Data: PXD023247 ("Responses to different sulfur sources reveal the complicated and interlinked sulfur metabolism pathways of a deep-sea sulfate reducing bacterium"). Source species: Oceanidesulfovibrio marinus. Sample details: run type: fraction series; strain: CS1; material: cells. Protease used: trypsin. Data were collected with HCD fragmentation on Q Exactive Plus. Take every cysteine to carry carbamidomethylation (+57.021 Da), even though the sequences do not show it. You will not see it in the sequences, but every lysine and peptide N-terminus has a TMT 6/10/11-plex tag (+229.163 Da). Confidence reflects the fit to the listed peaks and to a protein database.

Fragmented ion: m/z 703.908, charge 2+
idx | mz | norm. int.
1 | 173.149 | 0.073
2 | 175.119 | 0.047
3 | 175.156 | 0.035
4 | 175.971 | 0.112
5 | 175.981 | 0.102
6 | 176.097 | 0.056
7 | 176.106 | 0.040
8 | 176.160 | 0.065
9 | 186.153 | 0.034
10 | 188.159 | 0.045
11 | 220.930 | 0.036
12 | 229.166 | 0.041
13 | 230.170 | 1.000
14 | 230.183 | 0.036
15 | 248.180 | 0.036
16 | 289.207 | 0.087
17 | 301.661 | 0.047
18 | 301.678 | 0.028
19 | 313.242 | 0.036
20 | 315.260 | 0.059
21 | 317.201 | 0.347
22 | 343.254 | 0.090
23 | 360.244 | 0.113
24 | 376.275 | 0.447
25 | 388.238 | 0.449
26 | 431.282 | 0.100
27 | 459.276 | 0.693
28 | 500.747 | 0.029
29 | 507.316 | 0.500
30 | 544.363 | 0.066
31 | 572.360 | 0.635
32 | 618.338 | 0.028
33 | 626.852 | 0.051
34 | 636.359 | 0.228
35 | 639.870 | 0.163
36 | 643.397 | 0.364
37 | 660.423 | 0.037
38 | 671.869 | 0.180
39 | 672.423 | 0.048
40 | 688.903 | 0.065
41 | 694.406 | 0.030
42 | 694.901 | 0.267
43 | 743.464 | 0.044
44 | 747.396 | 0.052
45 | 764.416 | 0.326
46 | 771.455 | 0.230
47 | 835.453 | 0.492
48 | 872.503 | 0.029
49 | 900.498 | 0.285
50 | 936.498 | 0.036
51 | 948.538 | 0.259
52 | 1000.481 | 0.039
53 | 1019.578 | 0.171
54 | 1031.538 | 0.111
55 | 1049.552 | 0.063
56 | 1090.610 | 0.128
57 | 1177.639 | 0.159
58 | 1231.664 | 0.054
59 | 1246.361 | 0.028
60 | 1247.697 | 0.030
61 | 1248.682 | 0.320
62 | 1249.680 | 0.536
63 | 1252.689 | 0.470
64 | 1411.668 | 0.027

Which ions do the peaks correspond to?
* 376.275 = y1
* 507.316 = y2
* 636.359 = y3
* 764.416 = y4
* 835.453 = y5
* 948.538 = y6
* 1019.578 = y7
* 1090.610 = y8
* 317.201 = b1
* 388.238 = b2
* 459.276 = b3
* 572.360 = b4
* 643.397 = b5
* 771.455 = b6
* 900.498 = b7
* 1031.538 = b8
* 747.396 = y4-NH3
* 289.207 = a1
* 360.244 = a2
* 431.282 = a3
* 544.363 = a4
* 743.464 = a6
* 872.503 = a7
* 694.901 = prec-H2O²⁺
* 230.170 = cleaved tag

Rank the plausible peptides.
SAALAQEMK (0.99)

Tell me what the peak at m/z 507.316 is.
Peak m/z 507.316 -> y2: the last 2 residues (MK), charge 1+.

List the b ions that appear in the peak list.
b1, b2, b3, b4, b5, b6, b7 and b8.